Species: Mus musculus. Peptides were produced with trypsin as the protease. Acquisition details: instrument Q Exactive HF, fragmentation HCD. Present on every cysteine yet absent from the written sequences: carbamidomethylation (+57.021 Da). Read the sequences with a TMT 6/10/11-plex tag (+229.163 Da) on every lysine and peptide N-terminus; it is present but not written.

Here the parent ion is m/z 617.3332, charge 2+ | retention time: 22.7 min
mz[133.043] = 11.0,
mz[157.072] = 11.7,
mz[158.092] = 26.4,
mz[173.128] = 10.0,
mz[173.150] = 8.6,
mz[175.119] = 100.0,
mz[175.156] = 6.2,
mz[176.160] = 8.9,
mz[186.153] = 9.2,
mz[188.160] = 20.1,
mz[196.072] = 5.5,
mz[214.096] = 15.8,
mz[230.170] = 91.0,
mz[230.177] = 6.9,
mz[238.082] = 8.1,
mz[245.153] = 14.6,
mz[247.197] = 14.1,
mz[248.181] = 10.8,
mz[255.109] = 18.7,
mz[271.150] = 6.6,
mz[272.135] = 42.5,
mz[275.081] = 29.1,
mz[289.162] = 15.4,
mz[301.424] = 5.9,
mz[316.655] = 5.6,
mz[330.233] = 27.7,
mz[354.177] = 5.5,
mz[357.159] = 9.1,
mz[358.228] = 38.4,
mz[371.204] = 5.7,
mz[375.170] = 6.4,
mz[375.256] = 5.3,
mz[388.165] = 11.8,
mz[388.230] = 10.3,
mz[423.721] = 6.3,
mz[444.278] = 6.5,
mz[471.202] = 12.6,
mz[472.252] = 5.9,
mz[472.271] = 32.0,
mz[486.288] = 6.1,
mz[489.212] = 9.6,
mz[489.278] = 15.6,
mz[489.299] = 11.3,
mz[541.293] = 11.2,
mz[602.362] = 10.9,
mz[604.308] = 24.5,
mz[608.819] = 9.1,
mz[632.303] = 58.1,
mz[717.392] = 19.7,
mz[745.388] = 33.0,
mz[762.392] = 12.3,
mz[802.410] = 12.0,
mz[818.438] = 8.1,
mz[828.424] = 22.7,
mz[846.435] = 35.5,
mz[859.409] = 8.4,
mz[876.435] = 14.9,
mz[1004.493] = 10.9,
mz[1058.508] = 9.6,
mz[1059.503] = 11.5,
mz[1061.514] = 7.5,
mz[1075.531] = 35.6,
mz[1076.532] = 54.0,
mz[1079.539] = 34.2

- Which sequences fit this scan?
  QNCLTVNR - very strong

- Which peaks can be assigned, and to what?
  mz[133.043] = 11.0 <immonium C(cam)>,
mz[157.072] = 11.7 <unknown>,
mz[158.092] = 26.4 <y1-17>,
mz[173.128] = 10.0 <unknown>,
mz[173.150] = 8.6 <unknown>,
mz[175.119] = 100.0 <y1>,
mz[175.156] = 6.2 <unknown>,
mz[176.160] = 8.9 <unknown>,
mz[186.153] = 9.2 <unknown>,
mz[188.160] = 20.1 <unknown>,
mz[196.072] = 5.5 <unknown>,
mz[214.096] = 15.8 <unknown>,
mz[230.170] = 91.0 <cleaved tag>,
mz[230.177] = 6.9 <unknown>,
mz[238.082] = 8.1 <unknown>,
mz[245.153] = 14.6 <unknown>,
mz[247.197] = 14.1 <unknown>,
mz[248.181] = 10.8 <unknown>,
mz[255.109] = 18.7 <unknown>,
mz[271.150] = 6.6 <y2-18>,
mz[272.135] = 42.5 <y2-17>,
mz[275.081] = 29.1 <internal-NC>,
mz[289.162] = 15.4 <y2>,
mz[301.424] = 5.9 <unknown>,
mz[316.655] = 5.6 <unknown>,
mz[330.233] = 27.7 <a1>,
mz[354.177] = 5.5 <unknown>,
mz[357.159] = 9.1 <internal-CLT-18>,
mz[358.228] = 38.4 <b1>,
mz[371.204] = 5.7 <y3-17>,
mz[375.170] = 6.4 <internal-CLT>,
mz[375.256] = 5.3 <unknown>,
mz[388.165] = 11.8 <internal-NCL>,
mz[388.230] = 10.3 <y3>,
mz[423.721] = 6.3 <unknown>,
mz[444.278] = 6.5 <a2>,
mz[471.202] = 12.6 <unknown>,
mz[472.252] = 5.9 <y4-17>,
mz[472.271] = 32.0 <b2>,
mz[486.288] = 6.1 <unknown>,
mz[489.212] = 9.6 <internal-NCLT>,
mz[489.278] = 15.6 <y4>,
mz[489.299] = 11.3 <unknown>,
mz[541.293] = 11.2 <unknown>,
mz[602.362] = 10.9 <y5>,
mz[604.308] = 24.5 <a3>,
mz[608.819] = 9.1 <prec-17^2+>,
mz[632.303] = 58.1 <b3>,
mz[717.392] = 19.7 <a4>,
mz[745.388] = 33.0 <b4>,
mz[762.392] = 12.3 <y6>,
mz[802.410] = 12.0 <unknown>,
mz[818.438] = 8.1 <a5>,
mz[828.424] = 22.7 <b5-18>,
mz[846.435] = 35.5 <b5>,
mz[859.409] = 8.4 <y7-17>,
mz[876.435] = 14.9 <y7>,
mz[1004.493] = 10.9 <unknown>,
mz[1058.508] = 9.6 <unknown>,
mz[1059.503] = 11.5 <unknown>,
mz[1061.514] = 7.5 <unknown>,
mz[1075.531] = 35.6 <unknown>,
mz[1076.532] = 54.0 <unknown>,
mz[1079.539] = 34.2 <unknown>

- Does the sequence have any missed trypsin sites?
  The peptide contains none.

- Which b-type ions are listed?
  b1, b2, b3, b4 and b5.